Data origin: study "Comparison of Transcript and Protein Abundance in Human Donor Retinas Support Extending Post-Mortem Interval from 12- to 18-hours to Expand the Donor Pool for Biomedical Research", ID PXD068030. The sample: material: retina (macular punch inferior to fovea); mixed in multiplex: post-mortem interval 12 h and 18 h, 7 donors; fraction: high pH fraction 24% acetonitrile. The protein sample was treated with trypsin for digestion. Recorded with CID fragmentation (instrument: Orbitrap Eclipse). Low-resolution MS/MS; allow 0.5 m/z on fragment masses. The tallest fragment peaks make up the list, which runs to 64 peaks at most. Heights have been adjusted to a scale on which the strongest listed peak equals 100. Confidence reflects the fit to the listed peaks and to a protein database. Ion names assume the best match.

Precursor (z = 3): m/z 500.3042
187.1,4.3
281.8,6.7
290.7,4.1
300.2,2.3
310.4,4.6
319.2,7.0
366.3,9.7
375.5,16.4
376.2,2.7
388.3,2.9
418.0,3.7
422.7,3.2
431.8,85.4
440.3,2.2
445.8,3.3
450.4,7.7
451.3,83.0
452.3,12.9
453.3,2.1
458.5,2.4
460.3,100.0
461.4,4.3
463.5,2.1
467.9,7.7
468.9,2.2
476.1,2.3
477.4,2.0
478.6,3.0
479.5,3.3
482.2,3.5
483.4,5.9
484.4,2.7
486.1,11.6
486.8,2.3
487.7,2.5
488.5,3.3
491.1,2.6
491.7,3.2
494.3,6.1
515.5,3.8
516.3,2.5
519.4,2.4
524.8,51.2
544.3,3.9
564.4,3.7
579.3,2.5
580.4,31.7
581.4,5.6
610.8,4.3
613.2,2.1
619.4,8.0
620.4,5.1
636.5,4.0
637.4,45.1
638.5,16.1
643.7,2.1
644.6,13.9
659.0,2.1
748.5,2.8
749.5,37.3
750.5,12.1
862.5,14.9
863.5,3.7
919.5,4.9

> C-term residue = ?
Lysine, symbol K.

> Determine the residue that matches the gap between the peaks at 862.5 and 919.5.
Gap: 57.0 | Match: glycine (G) | Residue mass: 57.0

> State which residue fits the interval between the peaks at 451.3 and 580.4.
Measured gap 129.1 versus residue mass 129.0: a match to glutamate (E).

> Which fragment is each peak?
b4-H2O^2 = 366.3, b4^2 or y4^2 = 375.5, b5^2 = 431.8, y5^2 = 440.3, y1 = 451.3, y1+i = 452.3, b6^2 = 460.3, b2 = 519.4, b7^2 = 524.8, y2 = 580.4, y2+i = 581.4, y3-H2O = 619.4, y3 = 637.4, y3+i = 638.5, b4 = 749.5, b5 = 862.5, b5+i = 863.5, b6 = 919.5

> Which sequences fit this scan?
(tmtpro)-TITELGEK(tmtpro)
Confidence: confident

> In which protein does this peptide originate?
Dihydrolipoyllysine-residue succinyltransferase component of 2-oxoglutarate dehydrogenase complex, mitochondrial (DLST, P36957), residues 346 to 353.

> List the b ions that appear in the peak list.
b2, b4, b5, b6 and b7.